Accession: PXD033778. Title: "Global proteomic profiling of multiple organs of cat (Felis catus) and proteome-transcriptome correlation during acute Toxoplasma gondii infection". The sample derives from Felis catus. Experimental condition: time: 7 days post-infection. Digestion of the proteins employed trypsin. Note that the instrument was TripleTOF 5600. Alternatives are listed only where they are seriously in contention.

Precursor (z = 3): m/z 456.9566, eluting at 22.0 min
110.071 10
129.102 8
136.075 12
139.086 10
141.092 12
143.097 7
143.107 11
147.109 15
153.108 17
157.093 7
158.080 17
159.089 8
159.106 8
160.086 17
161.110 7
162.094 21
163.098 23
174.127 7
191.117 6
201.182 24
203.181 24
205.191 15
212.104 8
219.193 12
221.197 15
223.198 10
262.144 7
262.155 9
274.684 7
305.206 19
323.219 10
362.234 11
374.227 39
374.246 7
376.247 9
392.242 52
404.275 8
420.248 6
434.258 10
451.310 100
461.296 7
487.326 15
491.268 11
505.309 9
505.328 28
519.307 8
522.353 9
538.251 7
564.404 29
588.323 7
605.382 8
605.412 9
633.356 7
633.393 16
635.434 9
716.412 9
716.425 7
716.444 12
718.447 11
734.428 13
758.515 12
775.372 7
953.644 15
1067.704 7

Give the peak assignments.
m/z 451.310: y1
m/z 564.404: y2
m/z 635.434: y3
m/z 392.242: b1
m/z 505.328: b2
m/z 633.393: b3
m/z 734.428: b4
m/z 487.326: b2-18
m/z 716.425: b4-18
m/z 605.382: a3

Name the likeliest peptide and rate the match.
[iTRAQ8plex]-SLQTALK[iTRAQ8plex]
Chance of being right: 99%

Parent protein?
Epithelial cell adhesion molecule (EPCAM, A0ABI7X5K1), residues 161 to 167.